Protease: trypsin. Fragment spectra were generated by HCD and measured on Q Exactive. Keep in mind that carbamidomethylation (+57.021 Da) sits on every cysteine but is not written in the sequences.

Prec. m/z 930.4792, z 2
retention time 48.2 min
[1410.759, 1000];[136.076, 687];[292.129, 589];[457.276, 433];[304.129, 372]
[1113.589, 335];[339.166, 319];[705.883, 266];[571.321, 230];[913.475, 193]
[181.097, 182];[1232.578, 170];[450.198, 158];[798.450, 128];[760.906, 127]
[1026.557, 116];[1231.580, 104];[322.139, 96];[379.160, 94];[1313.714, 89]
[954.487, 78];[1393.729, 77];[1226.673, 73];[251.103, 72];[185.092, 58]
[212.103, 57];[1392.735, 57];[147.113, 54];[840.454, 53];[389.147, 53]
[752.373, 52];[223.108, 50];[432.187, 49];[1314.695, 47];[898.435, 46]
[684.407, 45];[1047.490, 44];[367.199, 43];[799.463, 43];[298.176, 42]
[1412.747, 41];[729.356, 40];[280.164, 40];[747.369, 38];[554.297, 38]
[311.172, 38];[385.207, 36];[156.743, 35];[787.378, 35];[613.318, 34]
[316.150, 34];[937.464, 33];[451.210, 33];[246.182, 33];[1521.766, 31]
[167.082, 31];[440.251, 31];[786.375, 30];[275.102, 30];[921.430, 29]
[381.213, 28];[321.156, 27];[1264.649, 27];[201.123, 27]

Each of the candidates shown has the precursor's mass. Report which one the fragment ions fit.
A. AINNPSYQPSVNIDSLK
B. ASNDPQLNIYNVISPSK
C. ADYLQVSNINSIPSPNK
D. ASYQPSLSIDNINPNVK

Answer D: ASYQPSLSIDNINPNVK.

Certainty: very strong
Annotation: imm Y at 136.08, y1 at 147.11, int PS-H2O at 167.08, int PS at 185.09, int SL at 201.12, int NP at 212.10, int SY-CO at 223.11, y2 at 246.18, int SY at 251.10, int PSL-H2O at 280.16, int YQ at 292.13, int PSL at 298.18, b3-H2O at 304.13, int PNV at 311.17, int SID at 316.15, b3 at 322.14, int SYQ at 379.16, int PSLS at 385.21, b4-H2O at 432.19, y4-NH3 at 440.25, b4 at 450.20, y4 at 457.28, y5-NH3 at 554.30, y5 at 571.32, int PSLSID at 613.32, y6 at 684.41, y13 2+ at 705.88, b7-H2O at 729.36, b7 at 747.37, y14-H2O 2+ at 760.91, y7 at 798.45, y8 at 913.48, y9 at 1026.56, y10 at 1113.59, y11 at 1226.67, y12 at 1313.71, y13-NH3 at 1393.73, y13 at 1410.76